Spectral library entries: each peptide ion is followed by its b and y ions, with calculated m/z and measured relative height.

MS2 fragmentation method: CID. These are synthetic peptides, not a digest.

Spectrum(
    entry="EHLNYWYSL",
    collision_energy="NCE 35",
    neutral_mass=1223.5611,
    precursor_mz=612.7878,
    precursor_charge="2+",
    peaks={219.134: (422, "y_2"), 267.109: (16, "b_2"), 329.153: (1, "b_5^2+"), 380.193: (28, "b_3"), 382.197: (331, "y_3"), 422.193: (14, "b_6^2+"), 494.236: (102, "b_4"), 503.725: (188, "b_7^2+"), 547.241: (711, "b_8^2+"), 568.277: (326, "y_4"), 657.299: (396, "b_5"), 731.340: (62, "y_5"), 843.378: (613, "b_6"), 845.383: (23, "y_6"), 958.467: (17, "y_7"), 1006.442: (1000, "b_7"), 1093.474: (185, "b_8"), 1095.526: (5, "y_8")}
)

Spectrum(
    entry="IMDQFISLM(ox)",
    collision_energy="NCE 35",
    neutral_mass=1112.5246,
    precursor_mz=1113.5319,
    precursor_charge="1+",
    peaks={360.159: (31, "b_3"), 366.169: (26, "y_3"), 479.253: (82, "y_4"), 488.217: (17, "b_4"), 626.322: (73, "y_5"), 635.286: (275, "b_5"), 748.370: (706, "b_6"), 754.380: (34, "y_6"), 835.402: (278, "b_7"), 869.407: (59, "y_7"), 948.486: (1000, "b_8"), 1000.448: (2, "y_8")}
)

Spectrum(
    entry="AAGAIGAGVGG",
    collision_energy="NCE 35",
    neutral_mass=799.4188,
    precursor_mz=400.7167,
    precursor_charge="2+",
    peaks={133.061: (92, "y_2"), 143.081: (14, "b_2"), 200.103: (45, "b_3"), 232.129: (27, "y_3"), 271.140: (377, "b_4"), 289.151: (148, "y_4"), 360.188: (76, "y_5"), 384.224: (860, "b_5"), 417.209: (1000, "y_6"), 441.246: (79, "b_6"), 512.283: (243, "b_7"), 530.293: (758, "y_7"), 569.304: (41, "b_8"), 601.330: (34, "y_8"), 658.352: (14, "y_9"), 668.373: (397, "b_9"), 725.394: (52, "b_10"), 729.389: (5, "y_10")}
)

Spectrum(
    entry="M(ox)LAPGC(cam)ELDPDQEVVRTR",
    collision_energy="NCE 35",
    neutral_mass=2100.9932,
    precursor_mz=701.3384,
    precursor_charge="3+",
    peaks={261.127: (72, "b_2"), 266.172: (2, "y_4^2+"), 276.167: (5, "y_2"), 332.164: (76, "b_3"), 380.227: (3, "y_6^2+"), 429.217: (5, "b_4"), 432.268: (3, "y_3"), 444.257: (12, "y_7^2+"), 486.238: (6, "b_5"), 531.336: (8, "y_4"), 550.296: (34, "y_9^2+"), 630.405: (21, "y_5"), 728.873: (18, "y_12^2+"), 759.447: (11, "y_6"), 775.311: (10, "b_7"), 808.888: (18, "y_13^2+"), 837.399: (27, "y_14^2+"), 885.926: (1000, "y_15^2+"), 888.395: (21, "b_8"), 913.924: (10, "b_16^2+"), 921.444: (135, "y_16^2+"), 964.448: (6, "b_17^2+"), 977.986: (21, "y_17^2+"), 1002.533: (11, "y_8"), 1003.422: (21, "b_9"), 1099.585: (24, "y_9"), 1100.475: (19, "b_10"), 1214.612: (2, "y_10"), 1215.502: (4, "b_11"), 1343.561: (1, "b_12"), 1456.739: (1, "y_12"), 1472.603: (1, "b_13"), 1571.672: (1, "b_14")}
)

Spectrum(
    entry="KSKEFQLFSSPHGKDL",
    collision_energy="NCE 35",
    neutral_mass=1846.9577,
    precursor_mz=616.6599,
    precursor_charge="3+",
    peaks={216.134: (34, "b_2"), 237.140: (5, "b_4^2+"), 247.129: (42, "y_2"), 285.156: (42, "y_5^2+"), 310.674: (30, "b_5^2+"), 333.682: (96, "y_6^2+"), 344.229: (40, "b_3"), 375.224: (39, "y_3"), 377.198: (38, "y_7^2+"), 420.714: (81, "y_8^2+"), 431.245: (92, "b_7^2+"), 432.245: (182, "y_4"), 473.272: (88, "b_4"), 494.248: (182, "y_9^2+"), 504.779: (166, "b_8^2+"), 548.295: (64, "b_9^2+"), 550.790: (268, "y_10^2+"), 569.304: (164, "y_5"), 591.811: (168, "b_10^2+"), 620.340: (22, "b_5"), 640.338: (36, "b_11^2+"), 666.357: (324, "y_6"), 688.354: (93, "y_12^2+"), 708.867: (259, "b_12^2+"), 737.378: (130, "b_13^2+"), 748.399: (103, "b_6"), 753.389: (267, "y_7"), 801.425: (367, "b_14^2+"), 816.923: (232, "y_14^2+"), 840.421: (460, "y_8"), 858.939: (247, "b_15^2+"), 860.439: (1000, "y_15^2+"), 861.483: (238, "b_7"), 987.489: (279, "y_9"), 1008.551: (49, "b_8"), 1095.583: (23, "b_9"), 1100.573: (67, "y_10"), 1182.615: (39, "b_10"), 1228.632: (4, "y_11"), 1279.668: (1, "b_11"), 1375.700: (9, "y_12"), 1416.727: (2, "b_12"), 1504.743: (4, "y_13")}
)

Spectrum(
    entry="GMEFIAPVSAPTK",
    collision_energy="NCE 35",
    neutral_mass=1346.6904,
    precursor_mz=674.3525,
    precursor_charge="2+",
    peaks={189.069: (1, "b_2"), 248.160: (7, "y_2"), 318.112: (48, "b_3"), 345.213: (136, "y_3"), 350.205: (1, "y_7^2+"), 385.724: (5, "y_8^2+"), 416.250: (79, "y_4"), 442.266: (6, "y_9^2+"), 465.180: (132, "b_4"), 503.282: (85, "y_5"), 515.800: (6, "y_10^2+"), 578.264: (568, "b_5"), 580.322: (106, "y_11^2+"), 602.351: (19, "y_6"), 645.842: (278, "y_12^2+"), 649.301: (615, "b_6"), 699.404: (867, "y_7"), 746.354: (11, "b_7"), 770.441: (1000, "y_8"), 845.423: (80, "b_8"), 883.525: (287, "y_9"), 932.455: (88, "b_9"), 1003.492: (181, "b_10"), 1030.593: (146, "y_10"), 1100.544: (7, "b_11"), 1159.636: (27, "y_11"), 1201.592: (22, "b_12")}
)